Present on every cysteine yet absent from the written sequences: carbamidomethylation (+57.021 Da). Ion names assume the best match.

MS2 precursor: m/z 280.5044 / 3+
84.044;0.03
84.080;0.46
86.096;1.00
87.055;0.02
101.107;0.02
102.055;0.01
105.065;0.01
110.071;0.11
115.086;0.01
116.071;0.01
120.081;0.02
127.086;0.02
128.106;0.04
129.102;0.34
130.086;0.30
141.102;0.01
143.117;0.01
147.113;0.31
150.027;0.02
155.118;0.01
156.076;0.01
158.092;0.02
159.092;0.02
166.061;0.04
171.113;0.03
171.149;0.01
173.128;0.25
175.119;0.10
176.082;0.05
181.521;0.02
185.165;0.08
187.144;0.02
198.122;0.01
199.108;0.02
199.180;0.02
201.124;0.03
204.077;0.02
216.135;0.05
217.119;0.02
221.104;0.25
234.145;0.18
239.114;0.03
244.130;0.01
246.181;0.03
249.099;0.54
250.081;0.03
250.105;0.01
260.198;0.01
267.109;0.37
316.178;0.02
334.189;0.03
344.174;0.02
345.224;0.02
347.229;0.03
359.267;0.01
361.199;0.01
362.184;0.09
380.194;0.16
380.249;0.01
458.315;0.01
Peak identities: 86.096: L/I immonium | 249.099: b2-H2O | 84.080: K-NH3 immonium | 267.109: b2 | 129.102: y1-H2O | 147.113: y1 | 130.086: y1-NH3 | 173.128: internal-LS-CO | 234.145: y2 | 380.194: b3 | 110.071: H immonium | 362.184: b3-H2O | 216.135: y2-H2O | 347.229: y3 | 201.124: internal-LS | 84.044: E-H2O immonium | 239.114: a2 | 101.107: K immonium | 217.119: y2-NH3 | 102.055: a1
Possible identities:
1. EHILLSK (prob. 98%)
Elemental formula: C38H66N10O11 | Monoisotopic mass: 838.4913 Da | Error: +0.1 ppm | Share of listed intensity explained: 80% | Backbone bonds with an ion: 5 of 6 | Source protein: Elongation factor Tu (TGME49_262380, A0A125YJ84) | Taxon: Toxoplasma gondii

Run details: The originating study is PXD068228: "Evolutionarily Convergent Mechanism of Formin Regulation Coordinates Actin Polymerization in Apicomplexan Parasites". This one is from Toxoplasma gondii ME49. Conditions of this sample: strain: ME49; extract: in-gel tryptic digest. For digestion, trypsin was used. Acquisition was done on Orbitrap Eclipse.